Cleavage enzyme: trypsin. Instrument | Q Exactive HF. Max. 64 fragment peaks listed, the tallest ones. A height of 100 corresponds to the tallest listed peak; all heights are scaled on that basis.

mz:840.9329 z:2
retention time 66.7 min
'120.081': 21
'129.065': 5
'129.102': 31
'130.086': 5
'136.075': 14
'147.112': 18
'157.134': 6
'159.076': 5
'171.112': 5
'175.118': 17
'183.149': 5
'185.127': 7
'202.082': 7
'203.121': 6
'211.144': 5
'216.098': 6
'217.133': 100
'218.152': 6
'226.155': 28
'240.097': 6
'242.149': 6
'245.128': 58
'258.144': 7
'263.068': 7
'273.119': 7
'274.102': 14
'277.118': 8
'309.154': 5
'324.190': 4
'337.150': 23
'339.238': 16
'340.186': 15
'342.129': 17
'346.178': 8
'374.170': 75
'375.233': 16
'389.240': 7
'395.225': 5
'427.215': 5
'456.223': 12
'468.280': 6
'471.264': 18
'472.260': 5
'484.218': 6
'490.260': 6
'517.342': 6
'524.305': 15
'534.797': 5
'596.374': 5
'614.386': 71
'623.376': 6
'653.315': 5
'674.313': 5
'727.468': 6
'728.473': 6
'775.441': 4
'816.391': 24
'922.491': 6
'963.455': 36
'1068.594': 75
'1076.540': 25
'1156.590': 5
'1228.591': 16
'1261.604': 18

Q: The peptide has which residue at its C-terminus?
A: Lysine (K).

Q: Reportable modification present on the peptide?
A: Yes, modified as follows: cyclisation to pyroglutamate on the N-terminus.

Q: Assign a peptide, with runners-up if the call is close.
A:
  (-17.03)-QQPFEPEDIPKIEK (confidence 90%)

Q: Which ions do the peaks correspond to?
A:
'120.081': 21 [imm F]
'129.065': 5 [?]
'129.102': 31 [y1-H2O]
'130.086': 5 [y1-NH3]
'136.075': 14 [?]
'147.112': 18 [y1]
'157.134': 6 [?]
'159.076': 5 [?]
'171.112': 5 [?]
'175.118': 17 [?]
'183.149': 5 [?]
'185.127': 7 [?]
'202.082': 7 [?]
'203.121': 6 [?]
'211.144': 5 [?]
'216.098': 6 [?]
'217.133': 100 [?]
'218.152': 6 [?]
'226.155': 28 [?]
'240.097': 6 [b2]
'242.149': 6 [?]
'245.128': 58 [?]
'258.144': 7 [y2-H2O]
'263.068': 7 [?]
'273.119': 7 [?]
'274.102': 14 [?]
'277.118': 8 [?]
'309.154': 5 [a3]
'324.190': 4 [?]
'337.150': 23 [b3]
'339.238': 16 [int(IPK)]
'340.186': 15 [?]
'342.129': 17 [int(PED)]
'346.178': 8 [?]
'374.170': 75 [int(PFE)]
'375.233': 16 [?]
'389.240': 7 [y3]
'395.225': 5 [?]
'427.215': 5 [?]
'456.223': 12 [a4]
'468.280': 6 [int(PKIE)]
'471.264': 18 [?]
'472.260': 5 [?]
'484.218': 6 [b4]
'490.260': 6 [?]
'517.342': 6 [?]
'524.305': 15 [?]
'534.797': 5 [y9^2]
'596.374': 5 [y5-H2O]
'614.386': 71 [y5]
'623.376': 6 [?]
'653.315': 5 [?]
'674.313': 5 [?]
'727.468': 6 [y6]
'728.473': 6 [?]
'775.441': 4 [?]
'816.391': 24 [?]
'922.491': 6 [?]
'963.455': 36 [?]
'1068.594': 75 [y9]
'1076.540': 25 [?]
'1156.590': 5 [?]
'1228.591': 16 [?]
'1261.604': 18 [?]

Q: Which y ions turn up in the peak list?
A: y1, y3, y5, y6 and y9.

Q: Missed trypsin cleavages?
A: Missed cleavages: 1; C-terminal to K11.

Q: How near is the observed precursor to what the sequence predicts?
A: The theoretical value, m/z 840.9276, yields a relative error of +6.3 ppm.